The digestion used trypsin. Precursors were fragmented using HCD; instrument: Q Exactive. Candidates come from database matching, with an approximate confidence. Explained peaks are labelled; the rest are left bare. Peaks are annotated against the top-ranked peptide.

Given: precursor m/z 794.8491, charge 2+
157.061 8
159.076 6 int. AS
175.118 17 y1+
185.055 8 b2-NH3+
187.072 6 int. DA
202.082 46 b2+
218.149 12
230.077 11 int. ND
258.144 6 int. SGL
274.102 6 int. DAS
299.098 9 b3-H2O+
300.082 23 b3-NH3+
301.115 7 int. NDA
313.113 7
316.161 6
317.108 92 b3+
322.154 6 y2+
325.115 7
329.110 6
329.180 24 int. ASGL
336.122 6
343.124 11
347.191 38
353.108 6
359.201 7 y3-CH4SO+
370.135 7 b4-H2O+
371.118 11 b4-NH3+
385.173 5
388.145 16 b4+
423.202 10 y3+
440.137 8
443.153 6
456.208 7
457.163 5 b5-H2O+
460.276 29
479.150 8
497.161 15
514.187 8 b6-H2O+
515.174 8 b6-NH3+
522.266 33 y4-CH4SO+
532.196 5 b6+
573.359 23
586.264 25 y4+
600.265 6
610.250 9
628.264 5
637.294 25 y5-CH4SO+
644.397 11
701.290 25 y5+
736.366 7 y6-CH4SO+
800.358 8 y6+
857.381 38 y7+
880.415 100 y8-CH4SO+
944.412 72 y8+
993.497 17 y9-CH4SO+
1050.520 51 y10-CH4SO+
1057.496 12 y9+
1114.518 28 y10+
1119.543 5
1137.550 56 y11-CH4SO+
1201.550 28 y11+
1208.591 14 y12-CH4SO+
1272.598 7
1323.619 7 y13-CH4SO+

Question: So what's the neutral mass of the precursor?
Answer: The expression (m/z − 1.00728) × 2 evaluates to 1587.684 Da.

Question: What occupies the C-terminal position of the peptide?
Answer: Arginine (R).

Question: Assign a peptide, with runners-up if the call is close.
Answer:
1) SNDASGLSGVDYTM[Oxidation]R (prob. 0.99)

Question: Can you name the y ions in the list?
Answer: y1, y2, y3, y4, y5, y6, y7, y8, y9, y10 and y11.